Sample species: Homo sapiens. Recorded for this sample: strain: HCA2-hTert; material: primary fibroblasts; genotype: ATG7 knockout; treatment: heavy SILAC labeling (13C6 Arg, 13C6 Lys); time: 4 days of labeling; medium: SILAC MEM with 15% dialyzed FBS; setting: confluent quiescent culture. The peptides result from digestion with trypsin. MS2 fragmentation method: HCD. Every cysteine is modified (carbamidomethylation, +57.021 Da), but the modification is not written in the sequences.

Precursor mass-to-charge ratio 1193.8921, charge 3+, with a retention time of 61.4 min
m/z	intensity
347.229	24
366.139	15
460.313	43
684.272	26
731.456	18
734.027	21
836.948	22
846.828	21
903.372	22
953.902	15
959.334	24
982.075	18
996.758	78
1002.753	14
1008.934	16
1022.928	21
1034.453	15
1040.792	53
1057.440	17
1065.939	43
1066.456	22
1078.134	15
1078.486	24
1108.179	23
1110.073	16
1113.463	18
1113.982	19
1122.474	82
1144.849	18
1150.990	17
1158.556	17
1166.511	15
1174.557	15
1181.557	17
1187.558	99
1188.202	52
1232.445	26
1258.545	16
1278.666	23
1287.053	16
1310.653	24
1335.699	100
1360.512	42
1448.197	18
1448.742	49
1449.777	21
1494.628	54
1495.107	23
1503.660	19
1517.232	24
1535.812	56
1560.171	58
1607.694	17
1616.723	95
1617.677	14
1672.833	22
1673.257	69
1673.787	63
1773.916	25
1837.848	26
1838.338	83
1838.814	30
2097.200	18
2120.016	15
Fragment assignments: 1335.699: y15, 1187.558: precursor-18(3+), 1616.723: b30(2+), 1122.474: b18(2+), 1673.257: b31(2+), 1560.171: b29(2+), 1535.812: y17, 1494.628: b28-18(2+), 1065.939: b17(2+), 460.313: y4, 1360.512: b10, 684.272: b5, 1232.445: b9, 1773.916: y19, 959.334: b7, 1310.653: y26(2+), 347.229: y3, 1495.107: b28-17(2+), 1278.666: y14, 903.372: b14(2+), 836.948: y18(2+), 846.828: b13(2+), 1503.660: b28(2+), 1113.982: b18-17(2+), 1448.197: y28(2+), 731.456: y7, 1113.463: b18-18(2+), 1057.440: b17-17(2+), 1607.694: b30-18(2+), 1150.990: b19(2+), 1258.545: b22(2+), 1287.053: b23(2+), 1110.073: y23(2+), 953.902: b15(2+)
Suggested sequence: KECEHCDCLQGFQLTHSLGGGTGSGMGTLLISK selected as M+1
P(correct): 0.90
Molecular formula: C148H240N44O51S4; Share of listed intensity explained: 59%; From protein: Tubulin beta-6 chain (TUBB6, Q9BUF5); Measured neutral mass: 3578.654 Da (M+1 peak); Order not fixed by the main ion series: K1-H5, C6-D7, C8-L9, G11-Q13, G20-T22, S24-M26, G27-T28, S32-K33